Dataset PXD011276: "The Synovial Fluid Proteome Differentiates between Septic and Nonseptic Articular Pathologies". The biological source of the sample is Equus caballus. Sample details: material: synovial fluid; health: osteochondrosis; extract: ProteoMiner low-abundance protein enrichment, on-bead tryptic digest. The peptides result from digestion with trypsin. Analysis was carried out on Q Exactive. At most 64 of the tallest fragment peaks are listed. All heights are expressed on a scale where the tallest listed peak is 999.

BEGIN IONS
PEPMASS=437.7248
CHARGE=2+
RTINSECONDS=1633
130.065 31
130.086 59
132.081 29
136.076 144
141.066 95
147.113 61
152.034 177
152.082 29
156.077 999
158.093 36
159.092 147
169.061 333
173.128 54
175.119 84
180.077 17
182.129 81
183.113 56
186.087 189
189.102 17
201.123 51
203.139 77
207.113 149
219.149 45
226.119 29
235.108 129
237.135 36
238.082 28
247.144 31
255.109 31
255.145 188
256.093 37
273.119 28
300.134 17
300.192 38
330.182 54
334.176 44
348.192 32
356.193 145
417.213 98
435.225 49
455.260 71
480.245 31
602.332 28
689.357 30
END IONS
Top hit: GQSFVTVH (0.99)
PTMs: none
Calculated monoisotopic mass: 873.4345 Da
Explained intensity: 70%
Bond coverage: 6 of 7
Protein: Complement C3 (C3, A0A9L0RG95)
Residues: 175-182
Measured neutral mass: 873.435 Da
Termini: one end was not made by the enzyme
Order taken from the database: G1-Q2
Assignments: y1 156.077 | b2-NH3 169.061 | b2 186.087 | y2 255.145 | SF-CO internal 207.113 | y3 356.193 | SF internal 235.108 | y4 455.260 | VT-H2O internal 183.113 | FVT-H2O internal 330.182 | VT-CO internal 173.128 | VT internal 201.123 | SFVT internal 435.225 | FV-CO internal 219.149 | SFV internal 334.176 | VTV internal 300.192 | b3-NH3 256.093 | y2-H2O 237.135 | a2 158.093 | FVT internal 348.192 | b3-H2O 255.109 | FV internal 247.144 | y6 689.357 | y5 602.332 | b3 273.119